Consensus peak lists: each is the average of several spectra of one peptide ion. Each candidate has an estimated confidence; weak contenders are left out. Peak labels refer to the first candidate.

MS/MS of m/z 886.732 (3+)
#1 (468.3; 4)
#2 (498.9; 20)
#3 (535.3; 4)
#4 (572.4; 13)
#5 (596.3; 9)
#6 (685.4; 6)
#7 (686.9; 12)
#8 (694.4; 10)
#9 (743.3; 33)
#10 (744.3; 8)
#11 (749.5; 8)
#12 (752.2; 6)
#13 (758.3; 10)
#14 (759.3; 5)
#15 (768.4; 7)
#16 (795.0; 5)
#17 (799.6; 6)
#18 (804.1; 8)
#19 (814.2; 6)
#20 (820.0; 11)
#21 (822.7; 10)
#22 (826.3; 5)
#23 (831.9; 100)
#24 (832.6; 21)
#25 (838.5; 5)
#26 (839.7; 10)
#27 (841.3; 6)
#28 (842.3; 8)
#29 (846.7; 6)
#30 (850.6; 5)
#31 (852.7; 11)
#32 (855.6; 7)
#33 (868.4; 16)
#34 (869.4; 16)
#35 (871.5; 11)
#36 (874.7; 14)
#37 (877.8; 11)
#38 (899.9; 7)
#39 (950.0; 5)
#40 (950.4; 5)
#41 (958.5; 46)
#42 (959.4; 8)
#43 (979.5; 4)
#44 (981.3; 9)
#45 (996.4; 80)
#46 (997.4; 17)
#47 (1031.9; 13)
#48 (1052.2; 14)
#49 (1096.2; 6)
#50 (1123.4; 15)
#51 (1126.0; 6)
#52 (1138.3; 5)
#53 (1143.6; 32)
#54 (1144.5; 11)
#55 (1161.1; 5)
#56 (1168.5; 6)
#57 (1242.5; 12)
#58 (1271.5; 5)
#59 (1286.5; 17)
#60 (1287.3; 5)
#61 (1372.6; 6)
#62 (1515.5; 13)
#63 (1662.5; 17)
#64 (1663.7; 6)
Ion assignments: y4 (596.3), y5 +F (743.3), y6 +V (842.3), y8 +PG (996.4), y8^2 (498.9), y9 +F (1143.6), y9^2 (572.4), y10 +Q (1271.5), y11 +T (1372.6), y11^2 (686.9), y12^2 +Y (768.4), y13^2 +A (804.1), y14^2 +A (839.7), b8 (868.4), b9 +I (981.3), b10 +A (1052.2), b11 +A (1123.4), b12 +Y (1286.5), b13^2 +T (694.4), b14 +Q (1515.5), b14^2 (758.3), b15 +F (1662.5), b15^2 (831.9), b18^2 +PGV (958.5), b19^2 +F (1031.9), b21^2 +EE (1161.1), b22^2 +Y (1242.5), y8-NH3 (979.5), y13-H2O^2 (795.0), b13-H2O^2 (685.4), b14-H2O^2 (749.5), b15-H2O^2 (822.7), b16-H2O^2 (871.5), b17-H2O^2 (899.9), y5 isotope (744.3), y8 isotope (997.4), y9 isotope (1144.5), b12 isotope (1287.3), b15 isotope (1663.7)
Candidate sequences:
  FGVSSDC(cam)DIAAYTQFPGVFEEYR, probability 99%
Formula: C120H168N28O39S; Calculated monoisotopic mass: 2657.1744 Da; Intensity explained: 77%; From protein: Pyruvate carboxylase (pyr1, Q9UUE1)

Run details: Species sampled: Schizosaccharomyces pombe. Fragmentation used: CID. The fragment scans are low resolution (about ±0.5 m/z).